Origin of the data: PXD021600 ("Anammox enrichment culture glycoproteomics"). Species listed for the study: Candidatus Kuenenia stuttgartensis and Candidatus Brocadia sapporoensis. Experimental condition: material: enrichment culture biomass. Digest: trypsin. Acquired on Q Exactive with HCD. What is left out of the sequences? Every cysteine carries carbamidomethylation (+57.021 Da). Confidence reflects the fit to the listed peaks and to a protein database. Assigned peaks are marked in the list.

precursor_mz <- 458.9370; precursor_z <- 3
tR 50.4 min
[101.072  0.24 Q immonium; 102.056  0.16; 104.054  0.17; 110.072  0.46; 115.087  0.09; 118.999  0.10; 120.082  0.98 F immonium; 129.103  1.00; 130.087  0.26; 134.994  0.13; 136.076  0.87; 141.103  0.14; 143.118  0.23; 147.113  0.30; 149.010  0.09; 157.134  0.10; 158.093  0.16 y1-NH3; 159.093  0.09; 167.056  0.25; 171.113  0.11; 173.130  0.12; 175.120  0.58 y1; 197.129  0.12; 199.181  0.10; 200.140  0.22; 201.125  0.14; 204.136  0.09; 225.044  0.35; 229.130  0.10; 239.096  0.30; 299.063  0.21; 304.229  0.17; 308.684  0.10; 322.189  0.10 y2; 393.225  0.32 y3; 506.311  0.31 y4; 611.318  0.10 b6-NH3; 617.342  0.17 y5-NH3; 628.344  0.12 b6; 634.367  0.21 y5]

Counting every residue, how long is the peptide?
12 amino acid residues.

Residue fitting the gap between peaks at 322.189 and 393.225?
Gap: 71.036 | Match: alanine (A) | Residue mass: 71.037

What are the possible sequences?
KSLNQGLQIAFR
Reliability: 99%
Runners-up: none